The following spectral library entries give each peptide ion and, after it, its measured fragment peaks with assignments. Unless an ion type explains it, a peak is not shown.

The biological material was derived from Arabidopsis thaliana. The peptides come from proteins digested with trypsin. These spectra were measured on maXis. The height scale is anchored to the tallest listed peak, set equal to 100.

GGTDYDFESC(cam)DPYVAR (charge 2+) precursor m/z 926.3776
246.155	28% [y2]
331.124	26% [b4]
466.193	30% [a5]
494.189	34% [b5]
605.341	96% [y5]
609.214	54% [b6]
720.362	25% [y6]
880.392	26% [y7]
885.328	28% [b8]
967.433	100% [y8]
1096.470	59% [y9]
1243.545	29% [y10]
P(correct): 99%